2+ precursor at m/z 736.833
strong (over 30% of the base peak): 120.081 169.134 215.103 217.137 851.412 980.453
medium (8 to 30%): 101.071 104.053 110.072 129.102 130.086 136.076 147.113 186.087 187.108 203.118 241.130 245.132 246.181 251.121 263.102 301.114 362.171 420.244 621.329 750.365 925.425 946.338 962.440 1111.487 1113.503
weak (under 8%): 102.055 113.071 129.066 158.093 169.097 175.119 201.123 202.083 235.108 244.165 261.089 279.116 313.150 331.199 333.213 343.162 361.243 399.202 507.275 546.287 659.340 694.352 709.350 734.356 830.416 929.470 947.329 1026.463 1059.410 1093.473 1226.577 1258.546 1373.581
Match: VDFMETENSSSVK
Posterior probability: 99%
Monoisotopic mass: 1471.6501 Da | Backbone bonds with an ion: 12 of 12 | Protein: RecQ-like DNA helicase BLM (BLM, P54132) | Protein positions: 1187-1199 | Organism: Homo sapiens | Precursor neutral mass: 1471.651 Da | Order not shown by the fragments: none
Peak annotations:
mz,ion
147.11,y1
246.18,y2
333.21,y3
420.24,y4
507.28,y5
621.33,y6
750.37,y7
851.41,y8
980.45,y9
1111.49,y10
1258.55,y11
1373.58,y12
215.10,b2
362.17,b3
129.10,y1-H2O
130.09,y1-NH3
962.44,y9-H2O
1093.47,y10-H2O
187.11,a2
202.08,internal NS
235.11,internal DF-CO
251.12,internal FM-CO
261.09,internal ME
263.10,internal DF
279.12,internal FM
102.06,imm(E)
104.05,imm(M)
120.08,imm(F)

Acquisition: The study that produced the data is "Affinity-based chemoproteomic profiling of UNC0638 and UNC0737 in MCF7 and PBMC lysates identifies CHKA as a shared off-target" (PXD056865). The sample was taken from Homo sapiens. Recorded for this sample: strain: MCF7; material: whole cell lysate; extract: affinity pull-down on immobilised UNC0965 (biotinylated UNC0638). Proteolytic enzyme: trypsin. Instrument for these spectra: Q Exactive. Note that fragments of known charge are reported as if singly charged.